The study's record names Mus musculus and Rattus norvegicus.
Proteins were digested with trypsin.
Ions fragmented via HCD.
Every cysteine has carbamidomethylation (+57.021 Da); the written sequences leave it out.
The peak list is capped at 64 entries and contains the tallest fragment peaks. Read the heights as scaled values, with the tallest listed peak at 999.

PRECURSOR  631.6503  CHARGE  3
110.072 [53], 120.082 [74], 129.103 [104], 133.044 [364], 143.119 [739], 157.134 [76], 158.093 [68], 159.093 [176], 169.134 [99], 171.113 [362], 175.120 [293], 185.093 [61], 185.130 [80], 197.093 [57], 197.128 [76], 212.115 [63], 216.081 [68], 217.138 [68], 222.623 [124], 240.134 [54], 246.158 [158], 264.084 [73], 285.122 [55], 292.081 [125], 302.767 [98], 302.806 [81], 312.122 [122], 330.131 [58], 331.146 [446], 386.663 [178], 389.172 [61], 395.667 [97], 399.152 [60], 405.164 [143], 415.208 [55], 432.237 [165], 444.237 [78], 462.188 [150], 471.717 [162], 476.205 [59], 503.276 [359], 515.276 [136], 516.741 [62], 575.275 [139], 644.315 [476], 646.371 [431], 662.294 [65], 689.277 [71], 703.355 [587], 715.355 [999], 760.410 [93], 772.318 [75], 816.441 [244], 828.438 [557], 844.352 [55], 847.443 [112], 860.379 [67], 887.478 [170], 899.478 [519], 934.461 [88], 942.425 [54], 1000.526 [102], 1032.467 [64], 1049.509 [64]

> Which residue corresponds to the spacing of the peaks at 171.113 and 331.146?
Difference 160.033, in line with cysteine (C) with carbamidomethylation (residue mass 160.031).

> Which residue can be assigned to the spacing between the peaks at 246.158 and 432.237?
The difference is 186.079, which corresponds to tryptophan (W), residue mass 186.079.

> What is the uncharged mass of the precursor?
Subtract 1.00728 from the m/z and multiply the result by 3: 1891.929 Da.

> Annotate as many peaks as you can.
175.120,y1
246.158,y2
432.237,y3
503.276,y4
171.113,b2
331.146,b3
462.188,b4
575.275,b5
158.093,y1-NH3
415.208,y3-NH3
860.379,b8-NH3
1032.467,b10-NH3
143.119,a2
405.164,CML internal
133.044,imm C(cam)
159.093,imm W

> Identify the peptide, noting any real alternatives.
AVCMLSNTTAIVEAWAR, probability 99%

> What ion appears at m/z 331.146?
Ion: b3. m/z: 331.146. Corresponds to the first 3 residues (AVC), charge 1+.

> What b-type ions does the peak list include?
b2, b3, b4 and b5.

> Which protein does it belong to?
Tubulin alpha chain-like 3 (Tubal3, Q3UX10, Mus musculus), residues 381 to 397; it is shared, with other genes numbering 1.